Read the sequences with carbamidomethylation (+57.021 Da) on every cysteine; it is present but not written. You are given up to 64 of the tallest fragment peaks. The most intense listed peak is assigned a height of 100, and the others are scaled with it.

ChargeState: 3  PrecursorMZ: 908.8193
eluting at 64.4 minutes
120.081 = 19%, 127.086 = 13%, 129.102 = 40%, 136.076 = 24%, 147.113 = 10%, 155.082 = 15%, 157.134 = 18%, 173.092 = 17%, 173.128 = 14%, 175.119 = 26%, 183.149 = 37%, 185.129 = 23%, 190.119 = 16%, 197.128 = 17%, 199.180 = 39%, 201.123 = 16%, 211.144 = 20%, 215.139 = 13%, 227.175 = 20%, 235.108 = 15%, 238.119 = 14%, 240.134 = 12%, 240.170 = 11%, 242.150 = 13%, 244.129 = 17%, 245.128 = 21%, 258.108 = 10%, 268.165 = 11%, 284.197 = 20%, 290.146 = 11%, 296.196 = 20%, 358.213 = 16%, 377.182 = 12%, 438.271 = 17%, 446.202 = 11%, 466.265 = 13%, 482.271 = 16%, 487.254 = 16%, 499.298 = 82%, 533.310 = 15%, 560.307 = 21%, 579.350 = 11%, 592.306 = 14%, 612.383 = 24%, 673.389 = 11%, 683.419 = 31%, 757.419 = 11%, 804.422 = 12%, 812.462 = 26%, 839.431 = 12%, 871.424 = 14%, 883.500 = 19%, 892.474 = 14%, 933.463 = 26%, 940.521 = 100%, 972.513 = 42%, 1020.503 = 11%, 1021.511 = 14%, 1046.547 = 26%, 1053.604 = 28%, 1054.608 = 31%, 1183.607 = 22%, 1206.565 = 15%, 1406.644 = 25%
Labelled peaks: 175.119 y1, 499.298 y5, 612.383 y6, 683.419 y7, 812.462 y8, 883.500 y9, 940.521 y10, 1053.604 y11, 185.129 b2, 284.197 b3, 560.307 b5, 673.389 b6, 1020.503 b9, 1206.565 b11, 482.271 y5-NH3, 157.134 a2, 242.150 int(LGA), 258.108 int(EAG), 268.165 int(GPI), 466.265 int(PTGPI), 579.350 int(PTGPIL), 120.081 immonium F, 1021.511 b9 iso1, 1054.608 y11 iso1
Call: AIVFEIM(+15.99)EAGEPTGPILGAEALPGGLR (confident, 99%)
Mods: oxidation on M7 | Formula: C122H198N30O38S | Theoretical neutral mass: 2723.4204 Da | Protein's organism: Homo sapiens | Measured neutral mass: 2723.436 Da

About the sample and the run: Sample species: Homo sapiens. Conditions of this sample: clinical group: histologically normal; time: fetal; material: testis; extract: basic reversed-phase peptide fractionation; method: basic reversed-phase fractionation, LTQ Orbitrap Elite; fraction: 19. Proteolysis was carried out with trypsin. Fragmentation was done with HCD.